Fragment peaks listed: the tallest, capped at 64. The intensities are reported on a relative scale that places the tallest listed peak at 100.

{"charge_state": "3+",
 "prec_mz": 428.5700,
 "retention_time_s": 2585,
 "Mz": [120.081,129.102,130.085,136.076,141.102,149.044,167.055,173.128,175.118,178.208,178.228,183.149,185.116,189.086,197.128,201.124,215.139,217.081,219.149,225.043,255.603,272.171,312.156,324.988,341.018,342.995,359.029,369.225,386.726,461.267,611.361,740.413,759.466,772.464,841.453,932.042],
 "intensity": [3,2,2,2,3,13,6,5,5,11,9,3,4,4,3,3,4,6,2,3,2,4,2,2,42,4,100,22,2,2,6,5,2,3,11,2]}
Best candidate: LSEITEK(gg)PPR [confident, 99%]
Modified residues: a diglycine remnant of ubiquitin on K7; Error: +0.0 ppm; Protein: NAD-dependent protein deacetylase sirtuin-1 (SIRT1, Q96EB6); Position in protein: 507-516; Order not shown by the fragments: L1-S2, E3-I4
Identified fragments: a(2) (173.128); y(1) (175.118); y(3)^2 (185.116); b(2) (201.124); y(2) (272.171); b(3)-H2O (312.156); y(3) (369.225); y(4) (611.361); y(5) (740.413); y(6) (841.453)

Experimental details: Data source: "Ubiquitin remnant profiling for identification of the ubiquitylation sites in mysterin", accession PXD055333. The sample was prepared from Homo sapiens. Sample details: strain: HEK293T; material: cells; extract: K-ε-GG ubiquitin remnant peptide enrichment. Digest: trypsin. Note that the data were acquired on Orbitrap Fusion Lumos with HCD fragmentation.